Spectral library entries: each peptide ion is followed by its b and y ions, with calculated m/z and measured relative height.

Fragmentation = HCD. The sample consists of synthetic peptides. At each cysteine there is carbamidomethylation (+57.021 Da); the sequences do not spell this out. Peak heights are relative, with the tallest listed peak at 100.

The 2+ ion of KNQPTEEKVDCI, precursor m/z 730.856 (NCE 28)
132.1019:3 <y1>
243.1452:25 <b2>
292.1326:71 <y2>
371.2037:70 <b3>
407.1595:25 <y3>
468.2565:3 <b4>
478.2458:1 <b8++>
506.2279:9 <y4>
527.7800:13 <b9++>
545.7579:13 <y9++>
569.3042:6 <b5>
585.2935:54 <b10++>
609.7872:4 <y10++>
634.3229:22 <y5>
665.3088:33 <b11++>
666.8087:6 <y11++>
698.3468:15 <b6>
763.3655:21 <y6>
827.3893:17 <b7>
892.4081:10 <y7>
955.4843:19 <b8>
993.4557:6 <y8>
1054.5527:21 <b9>
1090.5085:100 <y9>
1169.5797:25 <b10>
1218.5671:6 <y10>
1332.6100:13 <y11>

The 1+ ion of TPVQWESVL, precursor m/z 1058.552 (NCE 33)
199.1077:19 <b2>
231.1703:1 <y2>
298.1761:32 <b3>
318.2024:2 <y3>
426.2347:100 <b4>
612.3140:49 <b5>
633.3243:5 <y5>
741.3566:48 <b6>
761.3828:3 <y6>
828.3887:21 <b7>
927.4570:9 <b8>
957.5040:2 <y8>

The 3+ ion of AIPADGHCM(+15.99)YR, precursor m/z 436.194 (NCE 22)
185.1284:9 <b2>
420.1680:3 <y6++>
477.6815:9 <y7++>
513.2000:11 <y8++>
561.7264:100 <y9++>
645.2484:3 <y4>
839.3287:2 <y6>
954.3557:2 <y7>

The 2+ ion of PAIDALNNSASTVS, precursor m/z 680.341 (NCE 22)
106.0499:17 <y1>
169.0972:17 <b2>
205.1183:100 <y2>
282.1812:33 <b3>
306.1660:22 <y3>
393.1980:28 <y4>
397.2082:28 <b4>
464.2351:6 <y5>
468.2453:39 <b5>
551.2672:33 <y6>
581.3293:100 <b6>
665.3101:11 <y7>
695.3723:28 <b7>
779.3530:22 <y8>
809.4152:28 <b8>
892.4371:11 <y9>
896.4472:33 <b9>
967.4843:94 <b10>
1054.5164:33 <b11>
1155.5641:94 <b12>

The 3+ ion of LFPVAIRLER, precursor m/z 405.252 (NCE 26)
175.1190:2 <y1>
261.1598:4 <b2>
379.2376:6 <y6++>
428.7718:7 <y7++>
477.2982:100 <y8++>
550.8324:5 <y9++>

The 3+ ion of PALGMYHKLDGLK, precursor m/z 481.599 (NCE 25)
147.1128:13 <y1>
169.0972:32 <b2>
282.1812:7 <b3>
317.2183:16 <y3>
337.2158:2 <y6++>
385.6863:6 <b7++>
405.7452:7 <y7++>
449.7338:2 <b8++>
470.2432:7 <b5>
487.2769:3 <y8++>
545.3293:10 <y5>
552.7972:4 <y9++>
563.7893:13 <b10++>
581.3079:37 <y10++>
592.3000:2 <b11++>
633.3065:3 <b6>
637.8499:100 <y11++>
648.8421:10 <b12++>
673.3685:89 <y12++>
810.4832:7 <y7>
973.5466:2 <y8>

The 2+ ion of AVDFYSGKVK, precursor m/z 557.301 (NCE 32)
147.1128:15 <y1>
171.1128:67 <b2>
246.1812:7 <y2>
286.1397:61 <b3>
374.2762:4 <y3>
414.7343:8 <y7++>
431.2976:15 <y4>
433.2082:6 <b4>
472.2478:26 <y8++>
518.3297:47 <y5>
521.7820:11 <y9++>
596.2715:1 <b5>
681.3930:59 <y6>
828.4614:35 <y7>
943.4883:100 <y8>
967.4883:3 <b9>
1042.5568:2 <y9>

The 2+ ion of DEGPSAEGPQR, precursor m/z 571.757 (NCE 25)
175.1190:4 <y1>
245.0768:23 <b2>
302.0983:12 <b3>
372.6854:1 <y7++>
399.1510:3 <b4>
400.2303:8 <y3>
421.2118:65 <y8++>
449.7225:100 <y9++>
457.2518:40 <y4>
486.1831:3 <b5>
514.2438:3 <y10++>
557.2202:7 <b6>
586.2944:37 <y5>
657.3315:17 <y6>
686.2628:6 <b7>
743.2842:2 <b8>
744.3635:13 <y7>
841.4163:20 <y8>
898.4377:34 <y9>
968.3956:1 <b10>